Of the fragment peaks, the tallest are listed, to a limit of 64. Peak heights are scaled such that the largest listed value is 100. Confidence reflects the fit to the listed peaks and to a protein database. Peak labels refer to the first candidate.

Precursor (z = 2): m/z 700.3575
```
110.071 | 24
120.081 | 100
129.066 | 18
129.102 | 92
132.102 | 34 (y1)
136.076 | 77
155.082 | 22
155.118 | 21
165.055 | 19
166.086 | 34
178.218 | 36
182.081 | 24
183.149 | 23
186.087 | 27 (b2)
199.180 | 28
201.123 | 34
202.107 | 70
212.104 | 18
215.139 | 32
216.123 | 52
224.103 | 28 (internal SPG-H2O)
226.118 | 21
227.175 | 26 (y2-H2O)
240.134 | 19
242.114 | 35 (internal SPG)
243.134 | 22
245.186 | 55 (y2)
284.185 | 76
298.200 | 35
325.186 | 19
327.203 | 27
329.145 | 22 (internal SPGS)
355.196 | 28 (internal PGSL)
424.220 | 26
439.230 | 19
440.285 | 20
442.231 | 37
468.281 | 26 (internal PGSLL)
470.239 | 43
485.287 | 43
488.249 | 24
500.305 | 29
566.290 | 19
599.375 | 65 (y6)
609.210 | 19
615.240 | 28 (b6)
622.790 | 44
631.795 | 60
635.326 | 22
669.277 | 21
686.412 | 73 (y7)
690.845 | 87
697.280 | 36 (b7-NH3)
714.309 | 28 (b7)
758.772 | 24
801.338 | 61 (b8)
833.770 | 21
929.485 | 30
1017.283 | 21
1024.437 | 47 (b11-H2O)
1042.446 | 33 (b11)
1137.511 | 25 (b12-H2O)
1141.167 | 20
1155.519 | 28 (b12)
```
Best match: ANEDGQVSPGSLLL (0.99)
Modified residues: none; Formula: C59H98N16O23; Calculated mass: 1398.6991 Da; Precursor error: +1.0 ppm; Explained intensity: 31%; Bond coverage: 7 of 13; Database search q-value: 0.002; Protein: Electrogenic aspartate/glutamate antiporter SLC25A13, mitochondrial (SLC25A13, Q9UJS0); Location: 512-525; Species: Homo sapiens; Neutral mass: 1398.700 Da

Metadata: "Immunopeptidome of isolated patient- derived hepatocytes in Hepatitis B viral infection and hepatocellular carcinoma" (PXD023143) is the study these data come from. Source species: Homo sapiens. Sample conditions: extract: HLA-I bound peptides (immunoprecipitation). No protease digestion was performed before the peptides were measured. The instrument in this experiment was Orbitrap Fusion Lumos; ions were fragmented by HCD.